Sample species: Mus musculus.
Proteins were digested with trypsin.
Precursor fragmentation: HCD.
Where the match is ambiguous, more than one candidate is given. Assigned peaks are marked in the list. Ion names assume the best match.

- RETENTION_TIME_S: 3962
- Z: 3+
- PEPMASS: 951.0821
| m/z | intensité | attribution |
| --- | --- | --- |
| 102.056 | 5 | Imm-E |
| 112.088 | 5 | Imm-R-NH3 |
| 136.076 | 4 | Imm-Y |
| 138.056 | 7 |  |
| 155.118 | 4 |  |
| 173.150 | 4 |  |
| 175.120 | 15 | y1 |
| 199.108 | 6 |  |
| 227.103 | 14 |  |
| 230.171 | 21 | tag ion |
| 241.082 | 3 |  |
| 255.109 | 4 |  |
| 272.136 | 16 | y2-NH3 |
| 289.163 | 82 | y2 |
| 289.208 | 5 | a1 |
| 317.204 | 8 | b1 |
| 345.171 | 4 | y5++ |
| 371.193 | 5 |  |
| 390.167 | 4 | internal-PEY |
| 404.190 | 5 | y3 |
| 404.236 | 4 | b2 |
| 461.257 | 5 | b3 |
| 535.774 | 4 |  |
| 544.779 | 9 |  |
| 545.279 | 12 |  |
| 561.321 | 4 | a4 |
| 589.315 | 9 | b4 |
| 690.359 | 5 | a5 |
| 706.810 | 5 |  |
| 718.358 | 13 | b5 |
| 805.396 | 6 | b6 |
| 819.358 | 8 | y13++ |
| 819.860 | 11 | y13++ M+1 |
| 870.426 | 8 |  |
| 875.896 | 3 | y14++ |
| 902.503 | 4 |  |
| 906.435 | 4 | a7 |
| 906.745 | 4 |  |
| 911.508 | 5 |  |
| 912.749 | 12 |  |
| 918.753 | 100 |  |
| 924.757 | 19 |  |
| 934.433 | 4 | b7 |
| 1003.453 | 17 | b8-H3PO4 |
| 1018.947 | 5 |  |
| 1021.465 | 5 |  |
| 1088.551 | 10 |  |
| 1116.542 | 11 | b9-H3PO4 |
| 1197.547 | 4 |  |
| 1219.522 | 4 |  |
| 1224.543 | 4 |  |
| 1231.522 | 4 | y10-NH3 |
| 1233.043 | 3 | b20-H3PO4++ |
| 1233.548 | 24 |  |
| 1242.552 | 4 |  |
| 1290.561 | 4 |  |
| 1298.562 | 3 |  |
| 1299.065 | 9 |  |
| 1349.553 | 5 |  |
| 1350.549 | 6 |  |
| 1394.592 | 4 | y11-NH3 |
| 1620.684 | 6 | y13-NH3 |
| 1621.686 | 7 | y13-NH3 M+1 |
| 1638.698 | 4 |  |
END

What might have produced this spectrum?
1. [+229.1629]-SSGQESES[+79.9663]IPEYTAEEEREDNR (almost certain, 99%)

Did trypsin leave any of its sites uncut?
1 found, after R18.

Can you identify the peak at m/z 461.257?
The peak at m/z 461.257 belongs to b3, i.e. the first 3 residues (SSG), charge 1+.

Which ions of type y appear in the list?
y1, y2, y3, y5, y13 and y14.